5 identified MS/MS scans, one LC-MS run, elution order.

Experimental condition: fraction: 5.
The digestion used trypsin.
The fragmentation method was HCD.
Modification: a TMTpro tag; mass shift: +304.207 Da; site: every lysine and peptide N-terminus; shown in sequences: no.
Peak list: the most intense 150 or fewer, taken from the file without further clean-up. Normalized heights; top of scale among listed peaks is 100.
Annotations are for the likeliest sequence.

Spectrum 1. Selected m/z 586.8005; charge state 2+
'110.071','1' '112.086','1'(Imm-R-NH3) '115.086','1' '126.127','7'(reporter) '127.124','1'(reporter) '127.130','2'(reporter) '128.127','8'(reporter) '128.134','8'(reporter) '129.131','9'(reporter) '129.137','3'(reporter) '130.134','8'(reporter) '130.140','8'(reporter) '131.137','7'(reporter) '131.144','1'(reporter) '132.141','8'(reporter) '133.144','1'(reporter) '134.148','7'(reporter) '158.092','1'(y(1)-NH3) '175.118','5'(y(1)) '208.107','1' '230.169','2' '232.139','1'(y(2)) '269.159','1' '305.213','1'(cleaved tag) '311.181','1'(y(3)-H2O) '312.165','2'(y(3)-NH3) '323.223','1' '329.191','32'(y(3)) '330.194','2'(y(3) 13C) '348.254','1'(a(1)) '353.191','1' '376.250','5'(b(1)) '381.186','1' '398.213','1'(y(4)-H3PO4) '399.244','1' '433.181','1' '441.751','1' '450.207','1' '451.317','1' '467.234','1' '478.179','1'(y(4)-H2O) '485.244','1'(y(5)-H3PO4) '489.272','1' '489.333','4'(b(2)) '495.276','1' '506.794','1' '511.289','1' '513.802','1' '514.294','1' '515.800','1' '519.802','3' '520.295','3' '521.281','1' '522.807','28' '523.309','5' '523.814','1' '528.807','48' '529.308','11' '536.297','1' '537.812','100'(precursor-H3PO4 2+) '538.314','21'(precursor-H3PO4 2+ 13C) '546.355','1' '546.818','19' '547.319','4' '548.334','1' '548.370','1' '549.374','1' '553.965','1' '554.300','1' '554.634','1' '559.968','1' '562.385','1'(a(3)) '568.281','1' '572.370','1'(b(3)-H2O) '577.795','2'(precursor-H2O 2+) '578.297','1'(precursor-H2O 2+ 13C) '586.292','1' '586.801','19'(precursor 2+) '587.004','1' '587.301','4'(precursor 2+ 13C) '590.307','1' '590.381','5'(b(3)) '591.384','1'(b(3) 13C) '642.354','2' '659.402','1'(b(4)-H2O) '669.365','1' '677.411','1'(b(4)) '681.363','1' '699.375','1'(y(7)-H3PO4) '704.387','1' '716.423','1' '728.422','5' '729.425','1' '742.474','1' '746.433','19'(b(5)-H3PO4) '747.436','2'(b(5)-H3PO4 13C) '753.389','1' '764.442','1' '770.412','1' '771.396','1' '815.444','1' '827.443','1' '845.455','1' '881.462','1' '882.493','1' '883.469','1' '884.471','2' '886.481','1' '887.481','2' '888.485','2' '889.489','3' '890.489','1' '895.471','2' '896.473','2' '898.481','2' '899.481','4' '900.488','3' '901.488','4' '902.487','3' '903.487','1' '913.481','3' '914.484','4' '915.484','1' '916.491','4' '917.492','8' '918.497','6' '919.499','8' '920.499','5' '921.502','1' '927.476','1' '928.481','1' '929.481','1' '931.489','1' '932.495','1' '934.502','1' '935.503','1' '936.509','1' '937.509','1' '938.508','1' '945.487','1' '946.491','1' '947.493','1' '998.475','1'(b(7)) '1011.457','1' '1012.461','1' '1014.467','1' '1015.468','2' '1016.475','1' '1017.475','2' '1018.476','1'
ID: ALTSS(ph)PGR [almost certain]
Elemental formula: C40[13C]7H83N12[15N]2O18P | Precursor mass error: -5.0 ppm | Bond coverage: 7 of 7 | Precursor neutral mass: 1171.586 Da | Termini: one end was not made by the enzyme

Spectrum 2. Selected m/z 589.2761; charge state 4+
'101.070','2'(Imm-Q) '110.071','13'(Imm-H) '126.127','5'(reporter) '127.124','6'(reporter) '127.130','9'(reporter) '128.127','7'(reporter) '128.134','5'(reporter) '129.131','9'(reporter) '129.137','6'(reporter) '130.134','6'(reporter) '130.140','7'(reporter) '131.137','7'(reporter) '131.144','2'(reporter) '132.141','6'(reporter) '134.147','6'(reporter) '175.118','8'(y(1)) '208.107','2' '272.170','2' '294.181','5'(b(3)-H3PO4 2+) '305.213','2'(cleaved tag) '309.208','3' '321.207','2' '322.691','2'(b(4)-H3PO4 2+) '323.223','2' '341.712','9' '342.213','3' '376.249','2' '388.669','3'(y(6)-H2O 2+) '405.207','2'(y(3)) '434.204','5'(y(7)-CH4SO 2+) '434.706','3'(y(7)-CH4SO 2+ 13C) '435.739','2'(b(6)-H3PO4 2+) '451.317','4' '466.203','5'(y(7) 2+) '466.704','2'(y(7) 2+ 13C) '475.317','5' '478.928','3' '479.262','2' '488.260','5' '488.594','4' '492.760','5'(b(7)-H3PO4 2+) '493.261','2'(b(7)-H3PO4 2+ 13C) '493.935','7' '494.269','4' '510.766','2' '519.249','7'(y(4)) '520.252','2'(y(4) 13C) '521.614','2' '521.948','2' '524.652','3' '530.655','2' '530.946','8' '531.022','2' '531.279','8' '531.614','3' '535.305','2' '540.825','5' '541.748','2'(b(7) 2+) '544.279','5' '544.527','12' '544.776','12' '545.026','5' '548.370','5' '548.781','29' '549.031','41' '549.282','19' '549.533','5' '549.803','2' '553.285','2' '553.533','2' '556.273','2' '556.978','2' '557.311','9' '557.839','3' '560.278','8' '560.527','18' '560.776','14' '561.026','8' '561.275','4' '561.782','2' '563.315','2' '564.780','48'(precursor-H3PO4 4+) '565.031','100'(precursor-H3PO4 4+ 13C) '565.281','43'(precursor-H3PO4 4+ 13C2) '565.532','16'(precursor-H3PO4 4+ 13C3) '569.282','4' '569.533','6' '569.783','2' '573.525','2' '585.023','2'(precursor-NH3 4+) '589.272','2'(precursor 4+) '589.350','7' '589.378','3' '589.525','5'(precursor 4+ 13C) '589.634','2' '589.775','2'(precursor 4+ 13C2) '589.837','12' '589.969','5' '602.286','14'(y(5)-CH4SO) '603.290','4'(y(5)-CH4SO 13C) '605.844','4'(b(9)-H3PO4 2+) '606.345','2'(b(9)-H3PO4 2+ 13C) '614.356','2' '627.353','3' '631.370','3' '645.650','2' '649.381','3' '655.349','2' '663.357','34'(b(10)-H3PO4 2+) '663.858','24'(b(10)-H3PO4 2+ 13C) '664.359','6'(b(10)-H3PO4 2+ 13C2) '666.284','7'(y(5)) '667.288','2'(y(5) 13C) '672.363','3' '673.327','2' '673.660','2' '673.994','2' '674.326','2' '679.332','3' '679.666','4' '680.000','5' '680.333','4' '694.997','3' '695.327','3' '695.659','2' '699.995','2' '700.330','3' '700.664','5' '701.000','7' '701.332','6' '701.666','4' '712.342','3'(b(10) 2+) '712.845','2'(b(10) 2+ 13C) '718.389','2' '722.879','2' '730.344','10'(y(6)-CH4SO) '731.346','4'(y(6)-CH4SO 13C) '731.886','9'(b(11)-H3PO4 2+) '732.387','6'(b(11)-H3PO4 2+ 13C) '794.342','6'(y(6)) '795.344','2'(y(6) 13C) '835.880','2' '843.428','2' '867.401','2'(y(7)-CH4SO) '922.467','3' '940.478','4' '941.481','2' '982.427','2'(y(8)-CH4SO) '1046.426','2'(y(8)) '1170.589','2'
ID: GS(ph)RGPENLLDHQM(ox)NTER [highly likely]
Elemental formula: C86[13C]7H154N29[15N]2O36PS | Precursor mass error: -2.3 ppm | Bond coverage: 8 of 16 | Precursor neutral mass: 2353.075 Da

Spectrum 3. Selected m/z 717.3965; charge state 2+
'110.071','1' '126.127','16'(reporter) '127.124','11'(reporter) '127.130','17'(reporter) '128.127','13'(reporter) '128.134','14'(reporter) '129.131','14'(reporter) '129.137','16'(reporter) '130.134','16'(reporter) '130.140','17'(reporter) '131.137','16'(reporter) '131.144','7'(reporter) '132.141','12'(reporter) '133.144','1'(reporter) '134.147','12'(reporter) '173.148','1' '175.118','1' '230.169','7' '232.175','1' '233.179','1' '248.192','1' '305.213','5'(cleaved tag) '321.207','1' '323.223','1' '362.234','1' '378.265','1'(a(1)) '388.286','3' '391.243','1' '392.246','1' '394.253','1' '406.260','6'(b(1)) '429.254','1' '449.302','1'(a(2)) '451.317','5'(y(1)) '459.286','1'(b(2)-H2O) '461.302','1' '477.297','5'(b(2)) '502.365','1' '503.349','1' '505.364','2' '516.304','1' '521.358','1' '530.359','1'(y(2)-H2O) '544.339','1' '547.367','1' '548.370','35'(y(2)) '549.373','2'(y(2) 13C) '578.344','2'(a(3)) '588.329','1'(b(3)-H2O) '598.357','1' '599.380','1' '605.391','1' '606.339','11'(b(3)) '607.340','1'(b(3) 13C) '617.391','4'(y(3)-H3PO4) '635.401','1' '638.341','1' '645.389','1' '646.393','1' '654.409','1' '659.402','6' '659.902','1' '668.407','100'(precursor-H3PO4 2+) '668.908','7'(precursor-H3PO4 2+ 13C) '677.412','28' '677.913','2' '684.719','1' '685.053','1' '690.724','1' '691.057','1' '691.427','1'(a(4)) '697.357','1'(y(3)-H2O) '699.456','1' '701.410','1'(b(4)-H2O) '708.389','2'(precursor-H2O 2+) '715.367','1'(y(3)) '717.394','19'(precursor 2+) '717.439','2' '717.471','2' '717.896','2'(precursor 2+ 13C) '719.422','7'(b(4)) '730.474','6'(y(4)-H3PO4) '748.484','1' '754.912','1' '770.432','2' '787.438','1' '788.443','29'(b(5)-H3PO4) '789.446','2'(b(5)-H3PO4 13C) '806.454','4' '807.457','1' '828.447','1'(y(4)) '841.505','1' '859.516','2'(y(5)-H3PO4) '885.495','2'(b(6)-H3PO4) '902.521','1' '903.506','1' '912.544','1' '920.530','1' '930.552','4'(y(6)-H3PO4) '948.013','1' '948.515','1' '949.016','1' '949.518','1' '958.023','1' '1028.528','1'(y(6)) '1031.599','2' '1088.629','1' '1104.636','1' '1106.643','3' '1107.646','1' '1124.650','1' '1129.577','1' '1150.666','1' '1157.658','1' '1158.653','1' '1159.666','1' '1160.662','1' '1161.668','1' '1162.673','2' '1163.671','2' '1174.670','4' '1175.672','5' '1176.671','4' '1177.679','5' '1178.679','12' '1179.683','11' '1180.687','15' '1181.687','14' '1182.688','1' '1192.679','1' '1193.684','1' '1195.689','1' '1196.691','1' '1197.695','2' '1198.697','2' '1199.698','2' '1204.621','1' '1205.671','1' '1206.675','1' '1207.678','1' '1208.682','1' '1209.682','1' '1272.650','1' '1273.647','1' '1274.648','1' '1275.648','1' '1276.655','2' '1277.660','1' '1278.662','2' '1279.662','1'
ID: TAELS(ph)PK [almost certain]
Elemental formula: C48[13C]14H107N10[15N]4O21P | Precursor mass error: -2.7 ppm | Bond coverage: 6 of 6 | Precursor neutral mass: 1432.778 Da

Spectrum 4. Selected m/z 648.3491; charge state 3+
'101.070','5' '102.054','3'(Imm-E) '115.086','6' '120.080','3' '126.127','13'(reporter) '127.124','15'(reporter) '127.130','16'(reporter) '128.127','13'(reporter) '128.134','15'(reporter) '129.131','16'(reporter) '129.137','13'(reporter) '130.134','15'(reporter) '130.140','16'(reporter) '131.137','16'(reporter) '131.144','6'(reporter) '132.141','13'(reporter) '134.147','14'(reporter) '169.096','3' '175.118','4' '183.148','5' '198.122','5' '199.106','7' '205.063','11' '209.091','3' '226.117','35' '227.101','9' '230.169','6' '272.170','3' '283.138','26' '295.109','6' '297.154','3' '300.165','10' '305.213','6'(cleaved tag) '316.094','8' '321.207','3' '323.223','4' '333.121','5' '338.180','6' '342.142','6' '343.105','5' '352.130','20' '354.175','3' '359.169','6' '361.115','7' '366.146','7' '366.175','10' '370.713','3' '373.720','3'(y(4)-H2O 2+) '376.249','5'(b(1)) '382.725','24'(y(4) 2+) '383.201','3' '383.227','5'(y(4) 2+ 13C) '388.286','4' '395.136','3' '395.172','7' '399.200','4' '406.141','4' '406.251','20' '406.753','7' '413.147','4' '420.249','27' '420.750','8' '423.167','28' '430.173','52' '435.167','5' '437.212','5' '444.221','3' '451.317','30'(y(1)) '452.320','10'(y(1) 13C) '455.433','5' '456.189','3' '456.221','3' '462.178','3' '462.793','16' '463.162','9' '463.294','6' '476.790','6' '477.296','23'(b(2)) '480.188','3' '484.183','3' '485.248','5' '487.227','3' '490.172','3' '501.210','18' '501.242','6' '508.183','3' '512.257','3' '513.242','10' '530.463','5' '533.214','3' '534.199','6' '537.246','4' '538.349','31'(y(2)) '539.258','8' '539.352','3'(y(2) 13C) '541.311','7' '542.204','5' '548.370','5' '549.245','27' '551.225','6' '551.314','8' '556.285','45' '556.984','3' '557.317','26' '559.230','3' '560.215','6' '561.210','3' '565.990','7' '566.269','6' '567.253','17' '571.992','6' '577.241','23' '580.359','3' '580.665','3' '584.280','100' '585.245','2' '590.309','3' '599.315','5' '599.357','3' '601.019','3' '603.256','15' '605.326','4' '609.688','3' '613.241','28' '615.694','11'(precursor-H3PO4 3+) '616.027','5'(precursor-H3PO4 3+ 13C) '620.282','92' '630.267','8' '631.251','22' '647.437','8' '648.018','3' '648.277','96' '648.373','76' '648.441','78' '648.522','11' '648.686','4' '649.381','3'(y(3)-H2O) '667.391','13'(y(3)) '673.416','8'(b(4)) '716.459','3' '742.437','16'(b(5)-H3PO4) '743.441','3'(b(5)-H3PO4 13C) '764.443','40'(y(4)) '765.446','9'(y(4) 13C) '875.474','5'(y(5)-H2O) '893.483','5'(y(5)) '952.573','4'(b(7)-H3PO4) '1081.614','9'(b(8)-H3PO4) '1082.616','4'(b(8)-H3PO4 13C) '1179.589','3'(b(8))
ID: ATPVS(ph)PIEPESK [almost certain]
Elemental formula: C71[13C]14H142N15[15N]4O29P | Precursor mass error: -2.8 ppm | Bond coverage: 8 of 11 | Precursor neutral mass: 1942.025 Da | Termini: one end was not made by the enzyme

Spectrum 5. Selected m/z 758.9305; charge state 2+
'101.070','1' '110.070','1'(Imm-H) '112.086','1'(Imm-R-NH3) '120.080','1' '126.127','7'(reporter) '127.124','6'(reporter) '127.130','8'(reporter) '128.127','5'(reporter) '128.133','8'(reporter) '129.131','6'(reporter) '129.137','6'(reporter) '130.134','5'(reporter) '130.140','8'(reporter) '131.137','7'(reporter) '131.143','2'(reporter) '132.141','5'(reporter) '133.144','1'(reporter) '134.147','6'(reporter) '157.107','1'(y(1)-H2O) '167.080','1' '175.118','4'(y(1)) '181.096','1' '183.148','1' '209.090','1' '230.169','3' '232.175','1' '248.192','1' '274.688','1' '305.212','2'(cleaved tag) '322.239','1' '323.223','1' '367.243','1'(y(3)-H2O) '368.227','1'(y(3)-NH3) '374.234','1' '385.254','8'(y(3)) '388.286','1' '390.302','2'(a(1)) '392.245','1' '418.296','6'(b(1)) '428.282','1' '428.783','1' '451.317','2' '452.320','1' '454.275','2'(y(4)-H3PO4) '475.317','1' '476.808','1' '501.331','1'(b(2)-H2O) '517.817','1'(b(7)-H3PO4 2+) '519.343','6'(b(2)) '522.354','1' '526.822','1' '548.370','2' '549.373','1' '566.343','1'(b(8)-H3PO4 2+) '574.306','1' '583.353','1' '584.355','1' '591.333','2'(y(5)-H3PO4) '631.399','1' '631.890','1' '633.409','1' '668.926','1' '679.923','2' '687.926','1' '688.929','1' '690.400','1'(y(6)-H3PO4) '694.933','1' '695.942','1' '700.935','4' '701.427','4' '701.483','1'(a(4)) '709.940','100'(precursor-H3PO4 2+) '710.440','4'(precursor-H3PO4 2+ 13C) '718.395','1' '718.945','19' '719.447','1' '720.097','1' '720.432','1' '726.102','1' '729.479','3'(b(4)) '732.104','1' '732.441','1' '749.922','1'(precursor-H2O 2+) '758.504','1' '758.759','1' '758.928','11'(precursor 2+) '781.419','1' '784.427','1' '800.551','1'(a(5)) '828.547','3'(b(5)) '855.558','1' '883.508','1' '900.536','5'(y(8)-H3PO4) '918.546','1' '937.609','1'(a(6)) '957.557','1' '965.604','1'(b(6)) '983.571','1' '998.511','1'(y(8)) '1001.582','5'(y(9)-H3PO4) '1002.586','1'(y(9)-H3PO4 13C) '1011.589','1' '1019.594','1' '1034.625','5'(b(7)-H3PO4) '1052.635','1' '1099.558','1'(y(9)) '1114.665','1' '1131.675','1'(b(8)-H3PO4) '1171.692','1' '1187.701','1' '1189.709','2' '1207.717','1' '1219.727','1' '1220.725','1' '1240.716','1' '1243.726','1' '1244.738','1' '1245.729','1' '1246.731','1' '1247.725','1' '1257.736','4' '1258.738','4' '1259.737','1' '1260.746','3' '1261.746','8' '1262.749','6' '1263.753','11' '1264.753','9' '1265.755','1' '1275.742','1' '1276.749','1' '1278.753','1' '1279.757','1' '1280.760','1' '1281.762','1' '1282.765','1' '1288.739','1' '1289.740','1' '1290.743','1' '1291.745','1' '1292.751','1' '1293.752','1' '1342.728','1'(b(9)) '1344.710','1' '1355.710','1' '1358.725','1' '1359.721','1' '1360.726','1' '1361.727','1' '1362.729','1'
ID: LTPIVHS(ph)PLR [almost certain]
Elemental formula: C60[13C]7H115N16[15N]2O19P | Precursor mass error: -2.3 ppm | Bond coverage: 7 of 9 | Precursor neutral mass: 1515.846 Da